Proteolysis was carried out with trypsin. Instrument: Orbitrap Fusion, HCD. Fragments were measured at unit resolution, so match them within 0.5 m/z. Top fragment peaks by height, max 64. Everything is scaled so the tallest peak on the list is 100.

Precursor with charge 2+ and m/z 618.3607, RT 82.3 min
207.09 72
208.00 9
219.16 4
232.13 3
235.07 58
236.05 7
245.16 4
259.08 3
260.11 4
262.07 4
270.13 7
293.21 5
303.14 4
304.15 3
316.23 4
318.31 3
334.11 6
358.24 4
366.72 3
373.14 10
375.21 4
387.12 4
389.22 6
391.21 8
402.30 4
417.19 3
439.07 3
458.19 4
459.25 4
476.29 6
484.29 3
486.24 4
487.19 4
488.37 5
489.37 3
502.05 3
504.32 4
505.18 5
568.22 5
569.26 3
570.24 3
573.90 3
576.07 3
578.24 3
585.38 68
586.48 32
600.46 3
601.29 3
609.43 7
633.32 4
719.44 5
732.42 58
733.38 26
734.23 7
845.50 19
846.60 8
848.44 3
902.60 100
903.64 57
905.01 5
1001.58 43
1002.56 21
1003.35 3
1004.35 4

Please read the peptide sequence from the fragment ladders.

The precursor has m/z 618.3607 and charge 2+, which gives a neutral mass of 1234.707 Da.

y series (read from the C-terminus; start 19.018, water plus a proton):
y2 262.07: +243.05 = possibly D + K/Q, or E + N, or G + W, or R + S
y3 375.21: +113.14 = L/I
y4 488.37: +113.16 = L/I
y5 585.38: +97.01 = P
y6 732.42: +147.04 = F
y7 845.50: +113.08 = L/I
y8 902.60: +57.10 = G
y9 1001.58: +98.98 = V
Going from the last y ion to the whole peptide (MH+): 234.13 = a gap, left open

We read the b series from the N-terminus, starting from a proton (1.007):
b? 235.07: +234.06 = a gap, left open
b? 334.11: +99.04 = V
b? 391.21: +57.10 = G
b? 504.32: +113.11 = L/I

Putting the steps together: <gap 234.06>VGLFPLL<gap 243.05>. This is not a full sequence. L = Leu or Ile.

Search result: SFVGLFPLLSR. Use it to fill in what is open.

Gap 234.06 -> SF (234.100)
Gap 243.05 -> SR (243.133)
Whole peptide: calculated 1234.707 Da, measured 1234.707.

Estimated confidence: 0.99
Fragment annotation: 262.07 = y2; 375.21 = y3; 488.37 = y4; 585.38 = y5; 293.21 = y5 2+; 732.42 = y6; 366.72 = y6 2+; 845.50 = y7; 902.60 = y8; 1001.58 = y9; 235.07 = b2; 334.11 = b3; 391.21 = b4; 504.32 = b5; 245.16 = y2-NH3; 316.23 = b3-H2O; 373.14 = b4-H2O; 486.24 = b5-H2O; 633.32 = b6-H2O; 207.09 = a2; 476.29 = a5; 586.48 = y5 iso1; 733.38 = y6 iso1; 846.60 = y7 iso1; 903.64 = y8 iso1; 1002.56 = y9 iso1